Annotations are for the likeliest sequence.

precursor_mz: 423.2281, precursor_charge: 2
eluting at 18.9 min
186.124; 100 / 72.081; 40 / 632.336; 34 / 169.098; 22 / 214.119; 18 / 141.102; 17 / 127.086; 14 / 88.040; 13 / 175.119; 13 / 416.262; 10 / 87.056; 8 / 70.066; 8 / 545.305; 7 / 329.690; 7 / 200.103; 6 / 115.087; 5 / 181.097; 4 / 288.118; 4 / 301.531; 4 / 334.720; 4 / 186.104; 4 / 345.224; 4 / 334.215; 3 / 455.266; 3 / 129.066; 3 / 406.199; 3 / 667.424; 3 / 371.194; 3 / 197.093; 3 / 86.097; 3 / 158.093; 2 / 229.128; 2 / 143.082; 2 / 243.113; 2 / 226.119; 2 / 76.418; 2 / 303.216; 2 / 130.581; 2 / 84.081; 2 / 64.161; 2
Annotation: Imm-V at 72.081; a1 at 87.056; y1-NH3 at 158.093; y1 at 175.119; a2 at 186.124; b2-NH3 at 197.093; b2 at 214.119; y2-NH3 at 229.128; int. SEA at 288.118; y3 at 345.224; int. EAVA at 371.194; y4 at 416.262; y5 at 545.305; y6 at 632.336
Ranking:
1) NVSEAVAR (confidence 0.99)
Formula: C34H60N12O13; Calculated mass: 844.4403 Da; Mass error: +1.6 ppm; Share of listed intensity explained: 64%; Cleavages seen: 5 of 7; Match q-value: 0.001; Precursor neutral mass: 844.442 Da; Stretches of unproven order: N1-V2, V6-A7

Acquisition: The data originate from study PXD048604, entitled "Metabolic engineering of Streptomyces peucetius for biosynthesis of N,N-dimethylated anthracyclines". The sample is from Streptomyces peucetius subsp. caesius. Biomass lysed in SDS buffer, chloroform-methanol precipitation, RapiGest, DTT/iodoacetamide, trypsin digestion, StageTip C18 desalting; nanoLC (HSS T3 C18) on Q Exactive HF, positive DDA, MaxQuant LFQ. Peptides were produced with trypsin as the protease. The peptide ions were fragmented by HCD; the mass spectrometer was Q Exactive HF.